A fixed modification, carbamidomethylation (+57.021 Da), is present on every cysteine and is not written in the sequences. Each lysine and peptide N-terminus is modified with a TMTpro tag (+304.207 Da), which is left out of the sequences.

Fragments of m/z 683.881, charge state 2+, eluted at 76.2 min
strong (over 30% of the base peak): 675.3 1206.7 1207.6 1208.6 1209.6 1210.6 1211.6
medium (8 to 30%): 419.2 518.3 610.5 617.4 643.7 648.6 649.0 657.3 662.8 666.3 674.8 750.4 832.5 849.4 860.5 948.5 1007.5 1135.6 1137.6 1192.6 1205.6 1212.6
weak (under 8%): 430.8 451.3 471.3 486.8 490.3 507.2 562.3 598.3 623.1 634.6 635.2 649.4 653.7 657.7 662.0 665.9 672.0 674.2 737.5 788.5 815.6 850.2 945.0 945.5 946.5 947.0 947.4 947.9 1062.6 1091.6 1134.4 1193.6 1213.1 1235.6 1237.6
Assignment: NVVGWFQGR
Match probability: 99%
Intensity explained: 27%
Cleavages seen: 7 of 8
Organism: Streptomyces formicae
Neutral mass: 1365.747 Da
Interpreted peaks:
mz,ion
750.4,y6
674.8,precursor-H2O^2
860.5,b5
849.4,y7
617.4,b3
518.3,b2
948.5,y8
419.2,b1
1135.6,b7
1007.5,b6
1192.6,b8
832.5,a5 or y7-NH3
657.3,b4-NH3
507.2,y4
1193.6,b8+i
850.2,y7+i

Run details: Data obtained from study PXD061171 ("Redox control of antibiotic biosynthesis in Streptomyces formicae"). The sample originates from Streptomyces formicae. The sample: material: whole-cell biomass; medium: SFM agar; time: 5 days growth. Proteins were cut into peptides with trypsin. Mass spectrometer: Orbitrap Eclipse. Fragmentation method: CID. Fragment masses are of low resolution, good to about 0.5 m/z.